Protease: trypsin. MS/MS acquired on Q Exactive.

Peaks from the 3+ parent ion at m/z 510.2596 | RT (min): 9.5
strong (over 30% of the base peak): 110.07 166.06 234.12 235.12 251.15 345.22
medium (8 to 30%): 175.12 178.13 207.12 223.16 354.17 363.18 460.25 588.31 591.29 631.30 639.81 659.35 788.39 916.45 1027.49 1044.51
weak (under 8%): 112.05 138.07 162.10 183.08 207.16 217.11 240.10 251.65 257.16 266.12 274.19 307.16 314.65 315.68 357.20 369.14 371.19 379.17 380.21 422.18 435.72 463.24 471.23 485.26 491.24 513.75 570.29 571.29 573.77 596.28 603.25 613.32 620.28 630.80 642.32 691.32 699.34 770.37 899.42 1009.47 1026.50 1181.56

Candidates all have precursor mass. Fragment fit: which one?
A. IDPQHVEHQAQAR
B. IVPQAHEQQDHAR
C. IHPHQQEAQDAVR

The answer is C.

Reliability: 99%
Fragment ions:
mz,ion
175.12,y1
274.19,y2
345.22,y3
460.25,y4
588.31,y5
659.35,y6
788.39,y7
916.45,y8
1044.51,y9
1181.56,y10
591.29,y10(2+)
639.81,y11(2+)
251.15,b2
485.26,b4
613.32,b5
307.16,b5(2+)
371.19,b6(2+)
435.72,b7(2+)
471.23,b8(2+)
257.16,y2-NH3
570.29,y5-H2O
571.29,y5-NH3
642.32,y6-NH3
770.37,y7-H2O
899.42,y8-NH3
1026.50,y9-H2O
1027.49,y9-NH3
513.75,y9-H2O(2+)
630.80,y11-H2O(2+)
631.30,y11-NH3(2+)
699.34,y12-H2O(2+)
223.16,a2
207.12,int. HP-CO
235.12,int. HP
266.12,int. HQ
363.18,int. PHQ
491.24,int. PHQQ
620.28,int. PHQQE
691.32,int. PHQQEA
110.07,Imm-H